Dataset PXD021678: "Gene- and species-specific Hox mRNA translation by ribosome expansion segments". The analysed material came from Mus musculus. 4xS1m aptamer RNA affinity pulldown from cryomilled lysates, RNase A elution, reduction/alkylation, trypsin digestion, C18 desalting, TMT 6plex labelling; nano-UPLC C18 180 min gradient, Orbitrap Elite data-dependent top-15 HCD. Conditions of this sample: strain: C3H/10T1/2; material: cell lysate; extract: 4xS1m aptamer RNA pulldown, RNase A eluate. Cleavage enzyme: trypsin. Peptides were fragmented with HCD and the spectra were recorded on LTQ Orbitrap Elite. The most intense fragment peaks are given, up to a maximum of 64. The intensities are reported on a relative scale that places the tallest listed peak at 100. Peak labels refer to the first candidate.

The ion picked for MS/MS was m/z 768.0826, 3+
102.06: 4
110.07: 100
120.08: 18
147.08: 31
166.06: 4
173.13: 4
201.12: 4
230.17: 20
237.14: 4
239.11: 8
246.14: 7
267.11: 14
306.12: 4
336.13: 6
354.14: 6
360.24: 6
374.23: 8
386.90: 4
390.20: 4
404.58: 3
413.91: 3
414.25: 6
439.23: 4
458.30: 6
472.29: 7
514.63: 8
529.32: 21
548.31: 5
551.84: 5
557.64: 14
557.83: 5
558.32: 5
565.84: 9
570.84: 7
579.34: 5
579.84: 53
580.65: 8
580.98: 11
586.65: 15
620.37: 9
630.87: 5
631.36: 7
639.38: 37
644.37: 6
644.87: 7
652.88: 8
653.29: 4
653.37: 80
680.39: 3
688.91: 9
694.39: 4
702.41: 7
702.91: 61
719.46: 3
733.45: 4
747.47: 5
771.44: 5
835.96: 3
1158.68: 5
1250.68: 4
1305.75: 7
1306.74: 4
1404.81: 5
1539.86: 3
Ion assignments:
mz,ion
102.06,immonium E
110.07,immonium H
120.08,immonium F
147.08,y1
173.13,int(SL-CO)
201.12,int(SL)
230.17,whole tag
237.14,int(VH)
239.11,int(HE-CO)
246.14,y2
267.11,int(HE)
336.13,int(HES-H2O)
354.14,int(HES)
374.23,b2²⁺
390.20,b1
414.25,b3-NH3²⁺
472.29,b4²⁺
529.32,b5²⁺
570.84,b6-H2O²⁺
579.84,b6²⁺
644.37,b7-H2O²⁺
644.87,b7-NH3²⁺
653.37,b7²⁺
694.39,b8-NH3²⁺
702.91,b8²⁺
719.46,a2
747.47,b2
771.44,b9²⁺
835.96,b10²⁺
1158.68,b6
1305.75,b7
1404.81,b8
Suggested sequence: (+229.16)-C(+57.02)K(+229.16)PVNTFVHESLADVQ
Posterior probability: 0.99
Alternative assignments: none
Molecular formula: C96[13C]8H166N24[15N]2O30S
Calculated monoisotopic mass: 2301.2193 Da
Mass error: +2.9 ppm
Cleavage: one end was not made by the enzyme